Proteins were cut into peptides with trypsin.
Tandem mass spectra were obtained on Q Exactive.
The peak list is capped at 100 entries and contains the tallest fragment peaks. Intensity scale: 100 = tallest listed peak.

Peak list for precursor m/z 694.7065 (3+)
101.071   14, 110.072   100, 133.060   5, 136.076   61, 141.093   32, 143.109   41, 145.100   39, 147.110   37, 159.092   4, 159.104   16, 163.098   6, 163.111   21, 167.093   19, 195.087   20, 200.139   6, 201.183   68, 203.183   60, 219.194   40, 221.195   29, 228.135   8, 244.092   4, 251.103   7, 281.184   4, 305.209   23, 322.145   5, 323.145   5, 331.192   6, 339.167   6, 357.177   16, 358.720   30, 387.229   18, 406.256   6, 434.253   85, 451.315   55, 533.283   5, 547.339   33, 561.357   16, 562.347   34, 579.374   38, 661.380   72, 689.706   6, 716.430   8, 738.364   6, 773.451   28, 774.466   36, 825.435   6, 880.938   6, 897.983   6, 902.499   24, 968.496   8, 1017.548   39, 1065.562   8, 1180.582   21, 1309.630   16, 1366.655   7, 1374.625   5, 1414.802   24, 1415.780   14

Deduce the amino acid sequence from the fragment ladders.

Precursor neutral mass is 2081.098 Da (m/z 694.7065, charge state 3+).

For the y series, read from the C-terminus and start from water plus a proton (19.018):
y1 451.315: +432.297 = K(+304.21)
y2 579.374: +128.059 = Q
y3 716.430: +137.056 = H
y4 773.451: +57.021 = G
y5 902.499: +129.048 = E
y6 1065.562: +163.063 = Y
y7 1180.582: +115.020 = D
Taking the last y ion from MH+ leaves 901.52 = a gap, not read here

b-ion ladder, read starting at the N-terminus, from a single proton (1.007):
b1 434.253: +433.246 = E with the terminal +304.21
b2 547.339: +113.086 = L/I
b3 661.380: +114.041 = N
b4 774.466: +113.086 = L/I
b6 1017.548: +243.082 = a gap that may be D + Q, or E + N, or G + W (this step gives no order)

The complement of y 1180.582 lies 128.06 from b 774.466: Q

The match is the peptide [iTRAQ8plex]-EINLQDYEGHQK[iTRAQ8plex]. Its calculated mass is 2081.100 Da. The steps do not tell L from I, so the letters chosen there are not shown by the ladders.

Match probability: 0.99
Peak annotations:
immonium H	110.07
b1	434.25
b3	661.38
immonium Y	136.08
y1	451.32
b6	1017.55
y2	579.37
b4	774.47
y2-NH3	562.35
b2	547.34
y3(2+)	358.72
y4	773.45
y5	902.50
cleaved tag	305.21
y7	1180.58
internal-GH	195.09
internal-GH-CO	167.09
y4(2+)	387.23
internal-LQD	357.18
immonium Q	101.07
y3	716.43
internal-IN	228.14
y6	1065.56
b9	1366.66
internal-IN-CO	200.14
a1	406.26
y6(2+)	533.28
internal-GHQ	323.15
internal-QD	244.09